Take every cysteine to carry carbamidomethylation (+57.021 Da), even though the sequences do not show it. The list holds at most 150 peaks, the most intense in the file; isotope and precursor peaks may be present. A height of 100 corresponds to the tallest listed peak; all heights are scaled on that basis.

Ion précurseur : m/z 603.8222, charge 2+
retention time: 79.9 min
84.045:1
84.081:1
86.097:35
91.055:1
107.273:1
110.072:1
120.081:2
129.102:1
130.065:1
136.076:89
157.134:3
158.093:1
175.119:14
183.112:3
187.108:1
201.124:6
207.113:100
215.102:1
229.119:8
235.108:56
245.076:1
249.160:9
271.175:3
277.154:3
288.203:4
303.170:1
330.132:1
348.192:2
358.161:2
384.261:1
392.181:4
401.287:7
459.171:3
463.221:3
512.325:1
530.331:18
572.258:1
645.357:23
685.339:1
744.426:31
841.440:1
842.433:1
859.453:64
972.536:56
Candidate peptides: {"AYLDVDEIIR": "99%"}
PTMs: none; Theoretical neutral mass: 1205.6292 Da; Precursor error: +0.5 ppm; Backbone bonds with an ion: 8 of 9; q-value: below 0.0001; Measured neutral mass: 1205.630 Da; Order not shown by the fragments: A1-Y2
Fragment assignments:
84.05,immonium E-H2O
86.10,immonium L/I
136.08,immonium Y
158.09,y1-NH3
175.12,y1
187.11,int(DV-CO)
201.12,int(LD-CO)
207.11,a2
215.10,int(DV)
229.12,int(LD)
235.11,b2
245.08,int(DE)
249.16,int(YL-CO)
271.18,y2-NH3
277.15,int(YL)
288.20,y2
330.13,int(DVD)
348.19,b3
358.16,int(DEI)
384.26,y3-NH3
392.18,int(YLD)
401.29,y3
459.17,int(DVDE)
463.22,b4
512.33,y4-H2O
530.33,y4
645.36,y5
744.43,y6
841.44,y7-H2O
842.43,y7-NH3
859.45,y7
972.54,y8

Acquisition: Species sampled: Microbacterium sp. Experimental condition: strain: HG3. The protease here was trypsin. Run on Q Exactive HF.